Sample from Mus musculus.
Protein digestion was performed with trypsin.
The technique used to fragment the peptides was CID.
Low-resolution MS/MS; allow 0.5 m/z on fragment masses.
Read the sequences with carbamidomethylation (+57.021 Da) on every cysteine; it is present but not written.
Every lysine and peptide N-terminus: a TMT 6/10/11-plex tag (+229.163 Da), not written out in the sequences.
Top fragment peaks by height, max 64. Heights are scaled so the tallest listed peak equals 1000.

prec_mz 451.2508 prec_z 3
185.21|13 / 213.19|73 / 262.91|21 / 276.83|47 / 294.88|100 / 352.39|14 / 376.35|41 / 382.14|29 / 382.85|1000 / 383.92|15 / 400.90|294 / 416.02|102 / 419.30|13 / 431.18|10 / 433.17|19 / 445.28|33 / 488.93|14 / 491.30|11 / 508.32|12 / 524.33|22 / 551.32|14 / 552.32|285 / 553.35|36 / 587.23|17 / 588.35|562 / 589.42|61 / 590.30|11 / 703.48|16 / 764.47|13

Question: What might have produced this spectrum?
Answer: AGGHPDPDK (99%)

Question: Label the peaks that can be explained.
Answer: b6++ = 382.85, y3 = 588.35, y5++ = 400.90, b4 = 552.32, y3++ = 294.88, y3 isotope = 589.42, b4++ = 276.83, y1 = 376.35, b4 isotope = 553.35, precursor-H2O+++ = 445.28, y4 = 703.48, b6 = 764.47

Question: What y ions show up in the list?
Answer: y1, y3, y4 and y5.

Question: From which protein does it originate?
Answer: Tubulin-specific chaperone E (Tbce, Q8CIV8), residues 393 to 401.

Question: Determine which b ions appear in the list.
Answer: b4 and b6.